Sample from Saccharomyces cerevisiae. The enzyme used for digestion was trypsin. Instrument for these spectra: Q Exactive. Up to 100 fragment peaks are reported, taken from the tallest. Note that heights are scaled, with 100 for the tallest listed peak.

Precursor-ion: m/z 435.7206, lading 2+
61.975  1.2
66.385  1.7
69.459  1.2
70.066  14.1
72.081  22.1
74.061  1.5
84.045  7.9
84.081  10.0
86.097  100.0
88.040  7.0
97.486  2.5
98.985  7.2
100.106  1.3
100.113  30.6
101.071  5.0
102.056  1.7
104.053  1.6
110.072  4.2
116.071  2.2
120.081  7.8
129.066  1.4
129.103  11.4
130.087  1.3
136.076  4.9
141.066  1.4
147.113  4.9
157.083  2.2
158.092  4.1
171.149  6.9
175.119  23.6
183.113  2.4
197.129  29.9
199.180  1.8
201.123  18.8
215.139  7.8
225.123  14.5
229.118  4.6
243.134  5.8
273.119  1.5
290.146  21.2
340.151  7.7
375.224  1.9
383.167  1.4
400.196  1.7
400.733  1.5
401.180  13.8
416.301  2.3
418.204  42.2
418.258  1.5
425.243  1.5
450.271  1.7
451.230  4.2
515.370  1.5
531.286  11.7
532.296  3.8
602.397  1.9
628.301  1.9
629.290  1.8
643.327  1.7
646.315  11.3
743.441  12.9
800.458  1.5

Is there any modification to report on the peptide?
Yes. Modification list: cyclisation to pyroglutamate on the N-terminus.

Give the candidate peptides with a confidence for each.
[Gln->pyro-Glu]-QLDLQDR, 99%

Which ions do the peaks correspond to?
a1 84.045 | immonium L/I 86.097 | immonium D 88.040 | immonium Q 101.071 | y1-NH3 158.092 | y1 175.119 | a2 197.129 | internal-LD-CO 201.123 | b2 225.123 | internal-LD 229.118 | y2-NH3 273.119 | y2 290.146 | b3 340.151 | y3-H2O 400.196 | y3-NH3 401.180 | y3 418.204 | y4 531.286 | y5-H2O 628.301 | y5-NH3 629.290 | y5 646.315

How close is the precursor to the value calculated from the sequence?
The error is +2.7 ppm, given a calculated m/z of 435.7194.

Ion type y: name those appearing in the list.
y1, y2, y3, y4 and y5.

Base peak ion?
Peak at m/z 86.097, assigned immonium L/I: the immonium ion of leucine or isoleucine.